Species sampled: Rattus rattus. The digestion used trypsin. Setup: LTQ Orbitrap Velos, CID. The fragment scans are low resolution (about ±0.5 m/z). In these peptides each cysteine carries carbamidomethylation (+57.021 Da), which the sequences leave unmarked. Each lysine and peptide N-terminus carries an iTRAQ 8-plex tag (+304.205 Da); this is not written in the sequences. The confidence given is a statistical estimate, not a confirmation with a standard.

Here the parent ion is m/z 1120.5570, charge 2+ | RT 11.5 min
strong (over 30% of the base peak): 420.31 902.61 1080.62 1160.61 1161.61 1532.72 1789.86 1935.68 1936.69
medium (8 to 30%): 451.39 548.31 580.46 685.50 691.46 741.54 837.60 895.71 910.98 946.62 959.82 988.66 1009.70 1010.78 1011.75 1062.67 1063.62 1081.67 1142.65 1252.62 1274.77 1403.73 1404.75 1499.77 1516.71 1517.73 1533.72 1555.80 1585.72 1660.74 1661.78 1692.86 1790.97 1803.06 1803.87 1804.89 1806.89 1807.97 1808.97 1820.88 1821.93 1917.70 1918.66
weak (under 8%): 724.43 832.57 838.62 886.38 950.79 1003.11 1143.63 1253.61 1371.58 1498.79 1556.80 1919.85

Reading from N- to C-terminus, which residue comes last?
Residue: lysine (K).

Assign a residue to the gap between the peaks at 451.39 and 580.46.
The distance between the peaks is 129.07, which fits the residue mass of glutamate (E), 129.04.

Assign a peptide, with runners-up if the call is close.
{"DQHFRGDNEEQEK": "confident"}

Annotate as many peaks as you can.
420.31 [b1]; 451.39 [y1]; 548.31 [b2]; 580.46 [y2]; 685.50 [b3]; 691.46 [y3-NH3]; 832.57 [b4]; 837.60 [y4]; 838.62 [y4 iso1]; 886.38 [b12-H2O(2+)]; 895.71 [b12(2+)]; 910.98 [y12(2+)]; 988.66 [b5]; 1062.67 [y6-H2O]; 1063.62 [y6-NH3]; 1080.62 [y6]; 1081.67 [y6 iso1]; 1142.65 [b7-H2O]; 1160.61 [b7]; 1161.61 [b7 iso1]; 1252.62 [y8]; 1253.61 [y8 iso1]; 1274.77 [b8]; 1403.73 [b9]; 1404.75 [b9 iso1]; 1532.72 [b10]; 1533.72 [b10 iso1]; 1555.80 [y10]; 1556.80 [y10 iso1]; 1660.74 [b11]; 1661.78 [b11 iso1]; 1692.86 [y11]; 1789.86 [b12]; 1790.97 [b12 iso1]; 1803.87 [y12-NH3]; 1804.89 [y12-NH3 iso1]; 1820.88 [y12]; 1821.93 [y12 iso1]

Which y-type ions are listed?
y1, y2, y4, y6, y8, y10, y11 and y12.

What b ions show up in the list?
b1, b2, b3, b4, b5, b7, b8, b9, b10, b11 and b12.